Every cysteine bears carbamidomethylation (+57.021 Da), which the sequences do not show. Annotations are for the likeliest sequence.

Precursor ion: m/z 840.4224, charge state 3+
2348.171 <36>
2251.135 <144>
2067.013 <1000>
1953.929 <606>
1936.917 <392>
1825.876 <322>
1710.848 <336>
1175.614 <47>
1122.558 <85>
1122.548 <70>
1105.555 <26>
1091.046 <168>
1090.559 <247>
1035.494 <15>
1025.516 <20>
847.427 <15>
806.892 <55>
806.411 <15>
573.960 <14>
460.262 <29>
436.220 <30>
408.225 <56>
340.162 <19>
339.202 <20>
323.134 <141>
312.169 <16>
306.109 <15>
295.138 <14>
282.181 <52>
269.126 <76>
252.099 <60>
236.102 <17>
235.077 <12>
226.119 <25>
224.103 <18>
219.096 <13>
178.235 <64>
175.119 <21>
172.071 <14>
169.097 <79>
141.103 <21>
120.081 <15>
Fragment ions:
y1: 175.119
y3: 460.262
y9: 1122.558
y14: 1710.848
y15: 1825.876
y16: 1953.929
y17: 2067.013
y18 2+: 1090.559
y19: 2251.135
y20: 2348.171
b2: 172.071
b3: 269.126
b4: 340.162
y16-NH3: 1936.917
b3-NH3: 252.099
b4-NH3: 323.134
b5-NH3: 436.220
a4: 312.169
int. PA-CO: 141.103
int. PA: 169.097
int. GPA: 226.119
int. PAL: 282.181
int. GPAL: 339.202
imm F: 120.081
Candidates, best first:
  NGPALLQDVNFLDEISAFDRER - probable, 90%
PTMs: none
Elemental formula: C110H171N31O37
Theoretical neutral mass: 2518.2452 Da
Mass error: +0.1 ppm
Matched intensity: 85%
Backbone bonds with an ion: 10 of 21
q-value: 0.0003
Protein: Catalase (LOC113495760, A0A7E5VQN8)
Organism: Trichoplusia ni
Neutral mass: 2518.245 Da

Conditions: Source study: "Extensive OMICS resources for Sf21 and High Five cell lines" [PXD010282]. Organisms in this study: Spodoptera frugiperda and Trichoplusia ni. Sample conditions: strain: High Five; material: cells; extract: tryptic peptides, high pH reversed-phase prefractionated; method: MaxQuant Andromeda peak list, HCD FTMS. For digestion, trypsin was used. Fragment peaks have been charge-reduced to 1+ wherever their charge could be determined.